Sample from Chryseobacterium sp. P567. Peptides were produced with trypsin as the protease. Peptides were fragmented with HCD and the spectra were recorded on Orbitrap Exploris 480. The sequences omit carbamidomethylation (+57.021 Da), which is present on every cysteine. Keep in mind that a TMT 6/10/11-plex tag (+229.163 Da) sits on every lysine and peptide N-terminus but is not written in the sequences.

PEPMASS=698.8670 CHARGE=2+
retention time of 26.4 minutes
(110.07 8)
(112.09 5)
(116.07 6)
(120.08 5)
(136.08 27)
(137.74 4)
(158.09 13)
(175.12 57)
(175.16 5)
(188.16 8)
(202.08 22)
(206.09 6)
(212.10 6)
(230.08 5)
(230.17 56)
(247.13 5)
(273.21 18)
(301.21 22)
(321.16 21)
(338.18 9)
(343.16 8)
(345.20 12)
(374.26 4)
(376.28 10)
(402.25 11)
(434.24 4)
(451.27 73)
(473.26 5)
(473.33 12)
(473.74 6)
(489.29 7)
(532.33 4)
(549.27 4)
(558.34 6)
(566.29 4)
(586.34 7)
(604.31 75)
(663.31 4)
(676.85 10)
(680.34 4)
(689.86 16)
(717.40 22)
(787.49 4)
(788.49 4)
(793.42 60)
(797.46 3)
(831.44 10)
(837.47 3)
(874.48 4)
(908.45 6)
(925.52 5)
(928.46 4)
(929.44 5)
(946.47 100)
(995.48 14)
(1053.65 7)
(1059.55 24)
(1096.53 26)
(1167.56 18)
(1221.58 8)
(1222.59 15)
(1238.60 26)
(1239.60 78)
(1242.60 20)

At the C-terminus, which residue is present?
R (arginine).

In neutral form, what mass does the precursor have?
First m/z − 1.00728, then × 2: 1395.719 Da.

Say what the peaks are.
175.12 [y1+]; 338.18 [y2+]; 451.27 [y3+]; 566.29 [y4+]; 680.34 [y5+]; 793.42 [y6+]; 908.45 [y7+]; 995.48 [y8+]; 1096.53 [y9+]; 301.21 [b1+]; 402.25 [b2+]; 489.29 [b3+]; 604.31 [b4+]; 717.40 [b5+]; 831.44 [b6+]; 946.47 [b7+]; 1059.55 [b8+]; 158.09 [y1-NH3+]; 321.16 [y2-NH3+]; 434.24 [y3-NH3+]; 549.27 [y4-NH3+]; 663.31 [y5-NH3+]; 928.46 [b7-H2O+]; 929.44 [b7-NH3+]; 273.21 [a1+]; 374.26 [a2+]; 689.86 [precursor-H2O++]; 230.08 [internal-ND]; 343.16 [internal-DLN]; 112.09 [immonium R-NH3]; 136.08 [immonium Y]; 230.17 [intact tag]

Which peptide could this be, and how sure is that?
ATSDLNDLYR
Assignment confidence: 99%

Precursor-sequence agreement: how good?
Calculation gives m/z 698.8671, hence an error of -0.2 ppm.